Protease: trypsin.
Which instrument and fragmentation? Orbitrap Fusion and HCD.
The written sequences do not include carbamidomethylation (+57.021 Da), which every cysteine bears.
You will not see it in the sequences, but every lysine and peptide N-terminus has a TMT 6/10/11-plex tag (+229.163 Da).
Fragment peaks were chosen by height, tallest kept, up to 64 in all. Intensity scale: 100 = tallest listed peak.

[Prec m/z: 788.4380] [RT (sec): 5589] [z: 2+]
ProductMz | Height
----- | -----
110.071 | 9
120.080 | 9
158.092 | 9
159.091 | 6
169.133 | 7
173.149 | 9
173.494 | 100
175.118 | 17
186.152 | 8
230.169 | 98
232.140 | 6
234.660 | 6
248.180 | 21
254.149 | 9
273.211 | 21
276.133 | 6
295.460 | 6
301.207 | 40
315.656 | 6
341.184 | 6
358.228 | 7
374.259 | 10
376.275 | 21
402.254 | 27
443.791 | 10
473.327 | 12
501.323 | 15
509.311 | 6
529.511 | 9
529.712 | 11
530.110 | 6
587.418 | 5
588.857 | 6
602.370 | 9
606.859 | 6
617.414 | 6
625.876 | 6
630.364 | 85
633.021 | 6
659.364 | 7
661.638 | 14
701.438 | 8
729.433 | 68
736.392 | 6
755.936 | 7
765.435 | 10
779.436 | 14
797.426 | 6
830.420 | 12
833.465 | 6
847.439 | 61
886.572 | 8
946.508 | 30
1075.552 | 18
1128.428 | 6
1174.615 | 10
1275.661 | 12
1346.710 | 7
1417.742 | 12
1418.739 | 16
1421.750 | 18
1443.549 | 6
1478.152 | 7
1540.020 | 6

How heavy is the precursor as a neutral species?
The calculation (m/z − 1.00728) × 2 returns 1574.861 Da.

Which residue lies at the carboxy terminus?
Arginine (R).

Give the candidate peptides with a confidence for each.
ATVEVPVGSFQGR (secure)

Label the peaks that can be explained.
230.169: tag ion; 630.364: b4; 729.433: b5; 847.439: y8; 301.207: b1; 946.508: y9; 402.254: b2; 273.211: a1; 1075.552: y10; 175.118: y1; 501.323: b3; 779.436: precursor-H2O^2+; 1275.661: y12; 473.327: a3; 830.420: y8-NH3; 1174.615: y11; 374.259: a2; 120.080: imm. F; 254.149: PVG internal; 158.092: y1-NH3; 602.370: a4; 701.438: a5; 276.133: FQ internal; 232.140: y2

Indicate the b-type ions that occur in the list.
b1, b2, b3, b4 and b5.

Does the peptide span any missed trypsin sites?
No site was missed.